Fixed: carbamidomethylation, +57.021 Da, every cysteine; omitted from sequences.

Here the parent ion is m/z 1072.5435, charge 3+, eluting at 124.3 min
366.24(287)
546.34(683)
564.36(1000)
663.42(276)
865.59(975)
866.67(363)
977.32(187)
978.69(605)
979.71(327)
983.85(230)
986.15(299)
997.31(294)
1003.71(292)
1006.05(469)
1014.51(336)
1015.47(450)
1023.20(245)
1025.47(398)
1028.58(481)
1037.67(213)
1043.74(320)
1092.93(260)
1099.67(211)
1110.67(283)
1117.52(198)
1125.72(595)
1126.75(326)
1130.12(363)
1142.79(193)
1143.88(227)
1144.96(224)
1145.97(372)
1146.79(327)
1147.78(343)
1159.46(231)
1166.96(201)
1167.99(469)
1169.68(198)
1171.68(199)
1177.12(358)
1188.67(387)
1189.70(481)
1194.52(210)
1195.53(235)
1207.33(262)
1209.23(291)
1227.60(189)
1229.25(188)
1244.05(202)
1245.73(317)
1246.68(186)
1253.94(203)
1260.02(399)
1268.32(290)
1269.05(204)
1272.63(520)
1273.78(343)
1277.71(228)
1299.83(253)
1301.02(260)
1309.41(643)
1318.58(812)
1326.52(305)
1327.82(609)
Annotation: 366.24 y3, 564.36 y5, 663.42 y6, 865.59 y8, 866.67 y8 M+1, 978.69 y9, 979.71 y9 M+1, 986.15 y18^2, 1003.71 b9, 1014.51 y19^2, 1099.67 b10-18, 1110.67 b21-18^2, 1117.52 b10, 1125.72 y10, 1126.75 y10 M+1, 1142.79 y22^2, 1171.68 b11-17, 1188.67 b11, 1227.60 b12-18, 1245.73 b12, 1246.68 b12 M+1, 1268.32 b24-18^2, 1272.63 y11, 1273.78 y11 M+1
Sequence: DKPFLLSMANAGPNTNGSQFFITTVPTPHL (high)
Modifications: none; Theoretical neutral mass: 3214.6121 Da; Mass error: -1.1 ppm; Backbone bonds with an ion: 12 of 29; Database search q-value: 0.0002; From protein: 40 kDa peptidyl-prolyl cis-trans isomerase (wis2, Q11004); Residues: 96-125; Precursor neutral mass: 3214.609 Da; Order taken from the database: D1-M8, P13-Q19, P26-T27, P28-L30

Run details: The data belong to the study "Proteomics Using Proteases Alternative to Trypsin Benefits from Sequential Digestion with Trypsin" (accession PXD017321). Biological source: Schizosaccharomyces pombe OY26. Spectra were acquired by CID fragmentation; the instrument was LTQ Orbitrap Elite. Low-resolution MS/MS; allow 0.5 m/z on fragment masses.